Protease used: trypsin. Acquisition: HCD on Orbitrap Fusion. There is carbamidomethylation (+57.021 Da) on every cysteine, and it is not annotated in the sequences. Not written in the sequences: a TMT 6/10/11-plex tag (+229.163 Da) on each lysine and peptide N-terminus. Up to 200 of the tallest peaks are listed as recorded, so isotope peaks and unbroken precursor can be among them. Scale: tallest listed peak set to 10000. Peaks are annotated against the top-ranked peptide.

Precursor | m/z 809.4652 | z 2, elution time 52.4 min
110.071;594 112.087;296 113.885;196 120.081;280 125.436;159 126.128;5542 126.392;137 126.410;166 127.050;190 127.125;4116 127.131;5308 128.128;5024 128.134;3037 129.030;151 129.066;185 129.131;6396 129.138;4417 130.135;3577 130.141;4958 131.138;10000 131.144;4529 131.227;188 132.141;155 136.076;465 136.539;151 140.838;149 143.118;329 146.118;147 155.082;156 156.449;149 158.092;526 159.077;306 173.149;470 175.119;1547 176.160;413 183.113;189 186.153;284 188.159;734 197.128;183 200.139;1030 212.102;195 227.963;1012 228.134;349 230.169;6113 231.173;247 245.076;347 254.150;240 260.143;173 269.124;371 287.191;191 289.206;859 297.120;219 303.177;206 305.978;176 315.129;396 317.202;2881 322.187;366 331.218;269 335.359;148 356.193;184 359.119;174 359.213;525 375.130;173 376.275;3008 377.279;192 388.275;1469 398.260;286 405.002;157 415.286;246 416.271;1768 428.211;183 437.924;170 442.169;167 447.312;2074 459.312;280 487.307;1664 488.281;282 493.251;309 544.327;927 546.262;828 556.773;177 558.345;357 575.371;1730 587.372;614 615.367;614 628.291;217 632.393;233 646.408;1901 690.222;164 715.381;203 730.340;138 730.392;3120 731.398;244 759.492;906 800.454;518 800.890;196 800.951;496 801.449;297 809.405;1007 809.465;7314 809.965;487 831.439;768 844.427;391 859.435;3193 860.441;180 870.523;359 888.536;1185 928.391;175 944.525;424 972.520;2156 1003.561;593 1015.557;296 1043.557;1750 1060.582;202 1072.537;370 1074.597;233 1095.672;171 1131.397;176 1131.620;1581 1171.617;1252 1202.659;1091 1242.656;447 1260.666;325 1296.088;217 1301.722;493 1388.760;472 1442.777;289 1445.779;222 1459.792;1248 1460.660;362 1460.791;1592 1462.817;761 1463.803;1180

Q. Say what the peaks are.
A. 126.13 -> reporter ion, 127.13 -> reporter ion, 127.13 -> reporter ion, 128.13 -> reporter ion, 128.13 -> reporter ion, 129.07 -> int. AG, 129.13 -> reporter ion, 129.14 -> reporter ion, 130.14 -> reporter ion, 130.14 -> reporter ion, 131.14 -> reporter ion, 131.14 -> reporter ion, 132.14 -> reporter ion M+1, 228.13 -> int. VAG, 230.17 -> intact tag, 231.17 -> intact tag M+1, 245.08 -> int. DE, 289.21 -> a1, 315.13 -> int. AGAD, 317.20 -> b1, 376.28 -> y1, 377.28 -> y1 M+1, 388.28 -> a2, 398.26 -> b2-H2O, 416.27 -> b2, 447.31 -> y2, 459.31 -> a3, 487.31 -> b3, 544.33 -> b4, 558.35 -> y3-NH3, 575.37 -> y3, 587.37 -> a5, 615.37 -> b5, 646.41 -> y4, 730.39 -> b6, 731.40 -> b6 M+1, 759.49 -> y5, 800.45 -> precursor-H2O^2+, 800.95 -> precursor-H2O^2+ M+1, 801.45 -> precursor-H2O^2+ M+2, 809.47 -> precursor^2+, 809.97 -> precursor^2+ M+1, 831.44 -> a7, 859.44 -> b7, 860.44 -> b7 M+1, 870.52 -> y6-H2O, 888.54 -> y6, 944.53 -> a8, 972.52 -> b8, 1003.56 -> y7, 1015.56 -> a9, 1043.56 -> b9, 1074.60 -> y8, 1131.62 -> y9, 1171.62 -> b10, 1202.66 -> y10, 1242.66 -> b11, 1301.72 -> y11

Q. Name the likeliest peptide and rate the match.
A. SVAGADELAQAK (99%)

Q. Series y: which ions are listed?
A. y1, y2, y3, y4, y5, y6, y7, y8, y9, y10 and y11.